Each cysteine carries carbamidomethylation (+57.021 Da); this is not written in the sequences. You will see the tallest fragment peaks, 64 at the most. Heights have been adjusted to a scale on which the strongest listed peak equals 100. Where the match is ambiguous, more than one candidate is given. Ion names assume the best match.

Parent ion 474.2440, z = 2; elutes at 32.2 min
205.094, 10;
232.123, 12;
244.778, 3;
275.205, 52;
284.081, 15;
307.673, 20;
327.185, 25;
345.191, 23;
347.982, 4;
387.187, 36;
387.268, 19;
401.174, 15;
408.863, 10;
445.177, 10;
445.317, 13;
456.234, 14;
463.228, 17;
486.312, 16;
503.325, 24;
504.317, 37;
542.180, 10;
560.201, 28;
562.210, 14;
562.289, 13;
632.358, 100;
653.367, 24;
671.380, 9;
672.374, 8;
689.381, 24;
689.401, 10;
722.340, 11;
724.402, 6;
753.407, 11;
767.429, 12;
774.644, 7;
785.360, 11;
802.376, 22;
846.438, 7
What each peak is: y2 275.205, y5-H2O++ 307.673, y6++ 345.191, b4 445.177, y4 503.325, b5-H2O 542.180, b5 560.201, y5 632.358, y6-H2O 671.380, y6 689.381
ID: [-17.0265]-QFGEDLKK
Posterior probability: 99%
PTMs: cyclisation to pyroglutamate on the N-terminus | Monoisotopic mass: 946.4760 Da | Precursor mass error: -2.7 ppm | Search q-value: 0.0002 | Protein: Roadblock/LAMTOR2 domain-containing protein (SAMN05444388_104369, A0A1M5MZM2) | Order not fixed by the main ion series: Q1-F2

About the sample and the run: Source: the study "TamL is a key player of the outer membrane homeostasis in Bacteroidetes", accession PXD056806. Organism of origin: Flavobacterium johnsoniae. Experimental condition: medium: CYE medium. For digestion, trypsin was used. For these measurements the instrument was timsTOF Pro.